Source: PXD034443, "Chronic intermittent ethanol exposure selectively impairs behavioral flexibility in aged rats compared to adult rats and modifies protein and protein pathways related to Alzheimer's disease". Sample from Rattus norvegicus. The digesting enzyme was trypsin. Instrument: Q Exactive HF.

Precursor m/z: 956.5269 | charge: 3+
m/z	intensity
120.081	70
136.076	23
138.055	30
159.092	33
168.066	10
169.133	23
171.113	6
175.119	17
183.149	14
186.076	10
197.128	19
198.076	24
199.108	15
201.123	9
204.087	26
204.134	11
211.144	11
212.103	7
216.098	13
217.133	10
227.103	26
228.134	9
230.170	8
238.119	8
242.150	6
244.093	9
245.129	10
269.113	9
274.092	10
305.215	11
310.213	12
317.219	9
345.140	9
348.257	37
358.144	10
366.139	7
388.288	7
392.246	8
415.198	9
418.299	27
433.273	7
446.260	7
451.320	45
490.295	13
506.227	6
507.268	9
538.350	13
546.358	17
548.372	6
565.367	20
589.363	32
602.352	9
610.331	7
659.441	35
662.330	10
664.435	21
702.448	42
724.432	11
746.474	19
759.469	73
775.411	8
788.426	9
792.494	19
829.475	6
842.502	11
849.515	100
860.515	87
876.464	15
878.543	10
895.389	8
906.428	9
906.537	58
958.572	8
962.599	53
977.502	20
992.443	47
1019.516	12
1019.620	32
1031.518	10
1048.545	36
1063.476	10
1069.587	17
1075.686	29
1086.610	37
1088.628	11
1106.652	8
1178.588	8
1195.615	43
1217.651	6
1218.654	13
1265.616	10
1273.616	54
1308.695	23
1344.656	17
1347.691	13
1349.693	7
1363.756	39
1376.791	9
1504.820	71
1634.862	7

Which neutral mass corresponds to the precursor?
2866.559 Da; that is (m/z − 1.00728) times 3.

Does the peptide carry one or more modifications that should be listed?
Yes. The peptide carries the following: a TMTpro tag on the N-terminus.

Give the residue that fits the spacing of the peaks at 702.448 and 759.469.
The gap comes to 57.021. The residue that fits is glycine (G), residue mass 57.021.

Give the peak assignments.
[(120.081, "imm(F)"), (175.119, "y1+"), (305.215, "tag ion"), (310.213, "int PVL"), (345.140, "int SQE"), (490.295, "b2+"), (589.363, "b3+"), (662.330, "y5+"), (702.448, "b4+"), (759.469, "b5+"), (775.411, "y6+"), (876.464, "y7+"), (878.543, "a6+"), (906.537, "b6+"), (977.502, "y8+"), (1019.620, "b7+"), (1031.518, "y9-NH3+"), (1048.545, "y9+"), (1106.652, "b8+"), (1178.588, "y10-NH3+"), (1195.615, "y10+"), (1308.695, "y11+"), (1363.756, "b10+"), (1504.820, "y13+")]

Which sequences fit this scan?
(tmtpro)-GQVIGFISQEPVLFATTIMENIR
ID confidence: 0.99

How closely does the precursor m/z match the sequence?
The expected m/z is 956.5269, making the error 0.0 ppm.

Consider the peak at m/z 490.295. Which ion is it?
m/z 490.295 is identified as b2+, representing the first 2 residues (GQ), charge 1+.

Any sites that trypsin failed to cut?
None.